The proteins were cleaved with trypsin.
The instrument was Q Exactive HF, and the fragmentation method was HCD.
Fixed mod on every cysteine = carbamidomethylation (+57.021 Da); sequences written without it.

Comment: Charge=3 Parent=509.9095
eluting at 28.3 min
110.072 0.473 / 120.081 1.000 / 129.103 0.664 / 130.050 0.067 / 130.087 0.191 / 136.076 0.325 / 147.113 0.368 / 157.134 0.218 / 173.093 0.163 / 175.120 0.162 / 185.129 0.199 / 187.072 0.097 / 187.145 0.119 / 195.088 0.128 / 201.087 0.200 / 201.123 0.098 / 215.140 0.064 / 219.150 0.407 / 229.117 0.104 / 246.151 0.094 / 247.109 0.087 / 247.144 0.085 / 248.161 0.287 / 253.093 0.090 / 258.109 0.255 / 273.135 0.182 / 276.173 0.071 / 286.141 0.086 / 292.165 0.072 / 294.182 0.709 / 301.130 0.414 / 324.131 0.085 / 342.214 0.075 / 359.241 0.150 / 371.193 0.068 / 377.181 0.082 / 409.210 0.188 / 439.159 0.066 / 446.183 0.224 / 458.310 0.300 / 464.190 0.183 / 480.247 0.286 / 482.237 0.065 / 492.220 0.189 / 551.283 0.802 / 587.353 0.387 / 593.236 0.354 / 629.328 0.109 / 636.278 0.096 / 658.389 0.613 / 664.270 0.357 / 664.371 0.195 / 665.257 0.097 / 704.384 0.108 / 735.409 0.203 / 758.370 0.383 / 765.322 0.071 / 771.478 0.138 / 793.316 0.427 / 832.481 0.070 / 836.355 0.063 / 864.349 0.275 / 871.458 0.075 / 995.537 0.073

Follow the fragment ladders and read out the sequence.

Precursor m/z 509.9095, charge 3+, neutral mass 1526.707 Da.

y ladder, starting at 19.018 for water plus a proton, read from the C-terminus:
y1 147.113: +128.095 = K
y2 294.182: +147.069 = F
y3 409.210: +115.028 = D
y4 480.247: +71.037 = A
y5 551.283: +71.036 = A
y6 664.371: +113.088 = L/I
y7 735.409: +71.038 = A
From the last y ion to the whole peptide (MH+): 792.30 = an unread stretch

Start at 1.007 (a proton) and follow the b series from the N-terminus:
b2 301.130: +300.123 = a mass that would fit H + Y, or N + W
b3 464.190: +163.060 = Y
b4 593.236: +129.046 = E
b5 664.270: +71.034 = A
b6 793.316: +129.046 = E
b7 864.349: +71.033 = A

Combined: {300.123}YEAEALAADFK. These steps give only the mass of each gap. Leu and Ile weigh the same, so both are written L.

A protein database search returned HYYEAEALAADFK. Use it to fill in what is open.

Gap 300.123 -> HY (300.122)
Peptide mass: 1526.704 Da (calculated).

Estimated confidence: 99%
Ion assignments:
110.072  imm(H)
120.081  imm(F)
129.103  y1-18
130.087  y1-17
136.076  imm(Y)
147.113  y1
157.134  AL-28 internal
173.093  EA-28 internal
185.129  AL internal
187.072  AD internal
201.087  EA internal
258.109  AAD internal
273.135  a2
276.173  y2-18
294.182  y2
301.130  b2
371.193  LAAD internal
409.210  y3
446.183  b3-18
464.190  b3
480.247  y4
551.283  y5
593.236  b4
636.278  a5
664.270  b5
664.371  y6
735.409  y7
765.322  a6
793.316  b6
836.355  a7
864.349  b7